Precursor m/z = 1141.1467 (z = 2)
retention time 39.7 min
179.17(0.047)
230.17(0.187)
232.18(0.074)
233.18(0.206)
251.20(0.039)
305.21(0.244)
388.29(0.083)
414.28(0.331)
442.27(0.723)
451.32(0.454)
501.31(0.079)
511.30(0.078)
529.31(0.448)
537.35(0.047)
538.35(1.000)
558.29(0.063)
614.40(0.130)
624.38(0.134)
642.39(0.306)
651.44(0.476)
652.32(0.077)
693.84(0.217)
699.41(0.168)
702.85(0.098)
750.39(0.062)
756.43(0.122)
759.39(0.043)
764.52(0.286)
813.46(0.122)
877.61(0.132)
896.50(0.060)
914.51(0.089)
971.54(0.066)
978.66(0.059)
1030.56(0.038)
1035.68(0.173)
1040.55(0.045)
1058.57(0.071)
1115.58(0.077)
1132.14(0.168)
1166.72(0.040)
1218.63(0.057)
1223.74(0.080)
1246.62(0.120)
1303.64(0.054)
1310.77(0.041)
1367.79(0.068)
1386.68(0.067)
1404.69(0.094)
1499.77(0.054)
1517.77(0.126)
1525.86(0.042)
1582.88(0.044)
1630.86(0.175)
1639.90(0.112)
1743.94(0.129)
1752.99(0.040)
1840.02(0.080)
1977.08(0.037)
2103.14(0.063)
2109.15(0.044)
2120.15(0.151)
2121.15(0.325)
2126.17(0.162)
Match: (+304.21)-HSLGGGTGSGMGTLLISK(+304.21) (prob. 0.50); alternatively (+304.21)-HSLGGGTGSGMGTLLLSK(+304.21) (prob. 0.50)
Leucine and isoleucine cannot be told apart here.
Ions assigned (best match):
y2	538.35
b1	442.27
y3	651.44
y1	451.32
b2	529.31
a1	414.28
b3	642.39
y4	764.52
whole tag	305.21
b13-H2O(2+)	693.84
b15	1630.86
y7	1035.68
b4	699.41
prec-H2O(2+)	1132.14
b3-H2O	624.38
y5	877.61
a3	614.40
b16	1743.94
b14	1517.77
b6	813.46
b5	756.43
b11	1246.62
y15	1639.90
b13(2+)	702.85
b13	1404.69
b7	914.51
y17	1840.02
y9	1223.74
a2	501.31
b2-H2O	511.30
b12(2+)	652.32
b10	1115.58
y11	1367.79
b13-H2O	1386.68
b10(2+)	558.29
b14-H2O(2+)	750.39
b7-H2O	896.50
y6	978.66
a11	1218.63
b12	1303.64
b14-H2O	1499.77
b9-H2O	1040.55
y14	1582.88
b14(2+)	759.39
y13	1525.86
y10	1310.77
y8	1166.72
y16	1752.99

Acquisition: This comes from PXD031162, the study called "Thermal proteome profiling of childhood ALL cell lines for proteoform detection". The sample analysed here came from Homo sapiens. Thermal proteome profiling of 20 childhood B cell precursor acute lymphoblastic leukemia cell lines was used to detect functional proteoform groups from peptide melting curves and to link proteoform thermal stability to drug sensitivity. Each TMTpro 16-plex set combines eight heating temperatures (41–63 °C) of two cell lines and was deeply fractionated by HiRIEF before LC-MS/MS. Experimental condition: material: cells; health: childhood B cell precursor acute lymphoblastic leukemia; extract: soluble protein after heat treatment; fraction: 56. Cleavage enzyme: trypsin. MS2 spectra: HCD, acquired on Q Exactive HF.